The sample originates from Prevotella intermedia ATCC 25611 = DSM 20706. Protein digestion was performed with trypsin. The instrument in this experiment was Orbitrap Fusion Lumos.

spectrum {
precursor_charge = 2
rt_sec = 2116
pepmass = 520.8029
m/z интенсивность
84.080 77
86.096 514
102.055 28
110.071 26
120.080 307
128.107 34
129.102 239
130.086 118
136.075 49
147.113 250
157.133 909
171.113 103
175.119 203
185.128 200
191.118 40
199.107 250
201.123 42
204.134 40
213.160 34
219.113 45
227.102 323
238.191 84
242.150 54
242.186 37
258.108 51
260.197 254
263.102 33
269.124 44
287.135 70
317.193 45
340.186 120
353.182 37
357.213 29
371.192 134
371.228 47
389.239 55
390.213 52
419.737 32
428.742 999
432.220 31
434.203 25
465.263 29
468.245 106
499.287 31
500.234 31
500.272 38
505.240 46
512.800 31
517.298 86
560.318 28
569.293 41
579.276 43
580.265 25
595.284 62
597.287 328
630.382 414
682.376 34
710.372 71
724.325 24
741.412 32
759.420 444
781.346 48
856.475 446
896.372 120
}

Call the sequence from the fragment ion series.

The neutral mass calculated from the precursor m/z 520.8029 and charge 2+ is 1039.591 Da.

y ions: C-terminus first, starting mass water plus a proton (19.018):
y1 147.113: +128.095 = K
y2 260.197: +113.084 = L/I
y3 389.239: +129.042 = E
y4 517.298: +128.059 = Q
y5 630.382: +113.084 = L/I
y6 759.420: +129.038 = E
y7 856.475: +97.055 = P
Delta mass, final y ion to intact peptide (MH+): 184.12 = a mass that would fit A + L/I

These steps get as far as [184.12]PELQELK, leaving the gaps open. L = Leu or Ile.

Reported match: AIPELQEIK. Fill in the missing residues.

The gap of 184.12 is AI, calculated 184.121.
Whole peptide: calculated 1039.591 Da, measured 1039.591.

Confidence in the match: very high, 99%
Fragment assignments: 147.11: y1+ +K, 260.20: y2+ +I, 389.24: y3+ +E, 517.30: y4+ +Q, 630.38: y5+ +L, 759.42: y6+ +E, 856.48: y7+ +P, 428.74: y7++, 185.13: b2+ +AI, 129.10: y1-H2O+, 130.09: y1-NH3+, 242.19: y2-H2O+, 371.23: y3-H2O+, 499.29: y4-H2O+, 500.27: y4-NH3+, 741.41: y6-H2O+, 419.74: y7-H2O++, 157.13: a2+, 199.11: int(PE-CO), 227.10: int(PE), 242.15: int(LQ), 258.11: int(QE), 340.19: int(IPE), 353.18: int(ELQ-H2O), 371.19: int(ELQ), 468.25: int(PELQ), 500.23: int(ELQE), 597.29: int(PELQE), 710.37: int(PELQEI), 84.08: K-NH3 immonium, 86.10: L/I immonium, 102.06: E immonium